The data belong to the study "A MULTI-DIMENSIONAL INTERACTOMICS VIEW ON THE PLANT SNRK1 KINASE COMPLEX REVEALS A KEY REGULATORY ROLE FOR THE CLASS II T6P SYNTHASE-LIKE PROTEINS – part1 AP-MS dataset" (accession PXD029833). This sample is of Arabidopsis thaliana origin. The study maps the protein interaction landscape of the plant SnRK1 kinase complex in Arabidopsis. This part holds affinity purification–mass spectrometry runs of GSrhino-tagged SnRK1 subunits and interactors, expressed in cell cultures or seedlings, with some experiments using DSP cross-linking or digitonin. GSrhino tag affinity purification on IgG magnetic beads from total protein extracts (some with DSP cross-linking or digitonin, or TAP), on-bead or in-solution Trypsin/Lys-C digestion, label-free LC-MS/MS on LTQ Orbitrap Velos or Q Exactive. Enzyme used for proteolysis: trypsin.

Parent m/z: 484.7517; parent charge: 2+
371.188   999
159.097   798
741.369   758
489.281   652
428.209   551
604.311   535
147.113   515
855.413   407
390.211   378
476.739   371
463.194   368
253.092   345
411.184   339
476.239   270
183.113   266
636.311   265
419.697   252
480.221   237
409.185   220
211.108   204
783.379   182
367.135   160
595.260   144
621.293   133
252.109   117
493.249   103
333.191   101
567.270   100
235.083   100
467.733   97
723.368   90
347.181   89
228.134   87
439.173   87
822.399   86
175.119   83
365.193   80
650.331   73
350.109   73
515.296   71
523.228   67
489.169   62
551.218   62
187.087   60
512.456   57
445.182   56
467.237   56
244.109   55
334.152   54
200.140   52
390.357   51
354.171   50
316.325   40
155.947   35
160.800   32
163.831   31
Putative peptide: LNHDVGWK - 0.99
PTMs: none
Molecular formula: C44H65N13O12
Precursor mass error: +1.3 ppm
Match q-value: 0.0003
Identified fragments:
147.113,y1 +K
333.191,y2 +W
390.211,y3 +G
489.281,y4 +V
604.311,y5 +D
741.369,y6 +H
371.188,y6++
855.413,y7 +N
428.209,y7++
228.134,b2 +LN
365.193,b3 +H
480.221,b4 +D
636.311,b6 +VG
822.399,b7 +W
419.697,y7-NH3++
211.108,b2-NH3
347.181,b3-H2O
463.194,b4-NH3
200.140,a2
476.239,precursor-NH3++
244.109,GW internal
252.109,NH internal
253.092,HD internal
367.135,NHD internal
409.185,HDVG internal